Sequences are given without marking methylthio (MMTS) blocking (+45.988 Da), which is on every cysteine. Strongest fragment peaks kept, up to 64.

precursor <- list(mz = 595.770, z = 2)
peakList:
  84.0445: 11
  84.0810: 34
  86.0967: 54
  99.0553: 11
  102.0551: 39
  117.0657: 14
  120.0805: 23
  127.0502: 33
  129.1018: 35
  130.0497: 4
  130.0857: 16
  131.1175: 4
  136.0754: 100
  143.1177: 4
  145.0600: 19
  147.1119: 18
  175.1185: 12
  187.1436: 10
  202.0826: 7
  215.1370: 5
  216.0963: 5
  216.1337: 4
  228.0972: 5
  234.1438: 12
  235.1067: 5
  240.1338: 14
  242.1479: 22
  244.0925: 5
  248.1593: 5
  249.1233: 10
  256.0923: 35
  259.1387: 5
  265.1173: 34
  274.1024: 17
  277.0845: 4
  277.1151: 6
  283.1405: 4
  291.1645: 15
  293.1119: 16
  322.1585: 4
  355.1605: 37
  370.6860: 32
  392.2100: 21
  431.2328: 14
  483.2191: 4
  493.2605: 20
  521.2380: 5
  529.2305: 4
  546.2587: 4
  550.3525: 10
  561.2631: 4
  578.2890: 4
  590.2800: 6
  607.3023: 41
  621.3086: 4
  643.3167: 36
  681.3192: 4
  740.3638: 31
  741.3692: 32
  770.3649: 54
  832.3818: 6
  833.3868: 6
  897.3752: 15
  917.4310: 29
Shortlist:
1) GSEFYNTTGSK, probability 0.99
Modified residues: none
Monoisotopic mass: 1189.5251 Da
Share of listed intensity explained: 56%
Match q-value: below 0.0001
Source protein: Protein YIP5 (YIP5, P53108)
Organism: Saccharomyces cerevisiae
Precursor neutral mass: 1189.525 Da
Order not shown by the fragments: G1-S2
Peak assignments: 147.11 is y1 +K; 234.14 is y2 +S; 291.16 is y3 +G; 392.21 is y4 +T; 493.26 is y5 +T; 607.30 is y6 +N; 770.36 is y7 +Y; 917.43 is y8 +F; 145.06 is b2 +GS; 274.10 is b3 +E; 129.10 is y1-H2O; 130.09 is y1-NH3; 216.13 is y2-H2O; 590.28 is y6-NH3; 127.05 is b2-H2O; 256.09 is b3-H2O; 117.07 is a2; 216.10 is int NT; 249.12 is int EF-CO; 277.12 is int EF; 84.04 is immonium E-H2O; 84.08 is immonium K-NH3; 102.06 is immonium E; 120.08 is immonium F; 136.08 is immonium Y

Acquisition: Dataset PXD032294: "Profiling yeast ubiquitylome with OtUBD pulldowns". The sample was taken from Saccharomyces cerevisiae. Experimental condition: material: whole cell lysate, affinity pulldown eluate; medium: YPD; time: mid-exponential phase. For digestion, trypsin was used. Instrument used: Q Exactive.